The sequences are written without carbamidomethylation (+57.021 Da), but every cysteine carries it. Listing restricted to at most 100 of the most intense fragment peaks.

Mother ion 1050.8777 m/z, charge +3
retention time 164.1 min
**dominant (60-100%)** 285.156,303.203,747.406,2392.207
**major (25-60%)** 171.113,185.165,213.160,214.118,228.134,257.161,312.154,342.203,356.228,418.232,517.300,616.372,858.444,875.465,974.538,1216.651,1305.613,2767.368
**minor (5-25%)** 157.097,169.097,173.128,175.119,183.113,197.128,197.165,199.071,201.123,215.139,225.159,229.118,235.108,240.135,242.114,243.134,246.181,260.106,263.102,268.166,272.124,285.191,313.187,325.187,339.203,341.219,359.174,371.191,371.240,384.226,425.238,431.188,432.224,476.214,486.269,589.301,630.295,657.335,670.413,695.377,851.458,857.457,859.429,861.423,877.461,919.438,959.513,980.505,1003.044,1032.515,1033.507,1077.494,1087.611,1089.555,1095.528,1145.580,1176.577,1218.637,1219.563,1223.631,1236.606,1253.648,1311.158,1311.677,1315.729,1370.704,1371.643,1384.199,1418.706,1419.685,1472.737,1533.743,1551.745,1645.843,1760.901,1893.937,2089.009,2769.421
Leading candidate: AVGGVFDISNADRLGFSEVELVQMVVDGVK
Confidence: 99%
Calculated mass: 3149.6067 Da
Share of listed intensity explained: 66%
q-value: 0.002
Measured neutral mass: 3149.611 Da
Residues whose order the peaks leave open: A1-V2, F6-I8, S9-D12, R13-G15, F16-E18, V29-K30
Peak identities: {"246.181": "y2", "303.203": "y3", "418.232": "y4", "517.300": "y5", "616.372": "y6", "747.406": "y7", "875.465": "y8", "974.538": "y9", "1087.611": "y10", "1216.651": "y11", "1315.729": "y12", "1003.044": "y18^2", "2392.207": "y22", "2767.368": "y25", "1384.199": "y25^2", "171.113": "b2", "228.134": "b3", "285.156": "b4", "384.226": "b5", "1472.737": "b15", "1032.515": "b20^2", "285.191": "y3-H2O", "857.457": "y8-H2O", "858.444": "y8-NH3", "859.429": "y16-H2O^2", "257.161": "a4", "356.228": "a5", "157.097": "VG internal", "173.128": "IS-CO internal", "183.113": "IS-H2O internal", "185.165": "LV-CO internal", "201.123": "IS internal", "213.160": "LV internal", "214.118": "VGG internal", "215.139": "EL-CO internal", "229.118": "DI internal", "235.108": "FS internal", "243.134": "EL internal", "260.106": "QM internal", "263.102": "FD internal", "272.124": "VDG internal", "313.187": "VGGV internal", "341.219": "LVQ internal", "342.203": "VEL internal", "359.174": "VQM internal", "371.191": "VVDG internal"}

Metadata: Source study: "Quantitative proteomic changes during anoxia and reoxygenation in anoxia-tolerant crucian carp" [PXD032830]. Sample details: organism: Carassius carassius. The protease here was trypsin. Acquisition was done on Q Exactive.